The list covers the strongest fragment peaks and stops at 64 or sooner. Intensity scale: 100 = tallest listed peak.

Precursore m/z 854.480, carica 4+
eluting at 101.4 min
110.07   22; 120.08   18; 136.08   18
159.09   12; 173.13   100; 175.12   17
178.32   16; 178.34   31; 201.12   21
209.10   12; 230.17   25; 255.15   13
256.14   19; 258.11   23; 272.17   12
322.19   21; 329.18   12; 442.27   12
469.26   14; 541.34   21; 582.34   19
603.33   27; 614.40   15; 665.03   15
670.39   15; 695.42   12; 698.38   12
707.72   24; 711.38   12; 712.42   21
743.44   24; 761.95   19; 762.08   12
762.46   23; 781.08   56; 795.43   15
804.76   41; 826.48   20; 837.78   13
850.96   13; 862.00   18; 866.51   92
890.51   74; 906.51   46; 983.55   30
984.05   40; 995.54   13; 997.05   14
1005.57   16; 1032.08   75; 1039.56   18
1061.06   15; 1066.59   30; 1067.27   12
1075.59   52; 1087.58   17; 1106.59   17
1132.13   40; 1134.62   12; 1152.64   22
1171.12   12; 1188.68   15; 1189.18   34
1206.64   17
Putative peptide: SLQELFLAHILSPWGAEVK[+229.1629]AEPVEVVAPR (near certain, 99%)
Molecular formula: C156[13C]4H253N38[15N]O43 | Monoisotopic mass: 3413.8914 Da | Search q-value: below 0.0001 | Source protein: Poly [ADP-ribose] polymerase 1 (PARP1, P09874) | Organism: Homo sapiens | Neutral mass: 3413.891 Da
Fragment assignments: 110.07 (immonium H), 120.08 (immonium F), 159.09 (immonium W), 173.13 (a2), 175.12 (y1), 201.12 (b2), 209.10 (internal AH), 230.17 (whole tag), 255.15 (y2-NH3), 258.11 (internal QE), 272.17 (y2), 322.19 (internal LAH), 329.18 (b3), 442.27 (y4), 469.26 (internal FLAH), 541.34 (y5), 670.39 (y6), 712.42 (y11 2+), 761.95 (y12 2+), 762.46 (y12 2+ M+1), 826.48 (y13 2+), 862.00 (y14 2+), 866.51 (y8), 890.51 (y15 2+), 983.55 (y16 2+), 984.05 (y16 2+ M+1), 995.54 (y9), 1032.08 (y17 2+), 1039.56 (b9), 1066.59 (y10), 1075.59 (y18 2+), 1132.13 (y19 2+), 1152.64 (b10), 1188.68 (y20 2+), 1189.18 (y20 2+ M+1)

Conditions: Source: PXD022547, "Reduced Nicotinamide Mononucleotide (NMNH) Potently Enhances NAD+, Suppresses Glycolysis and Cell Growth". The origin of the sample is Homo sapiens. Sample conditions: material: cultured cells. Digestion protease: trypsin. Acquisition: HCD on Orbitrap Fusion Lumos.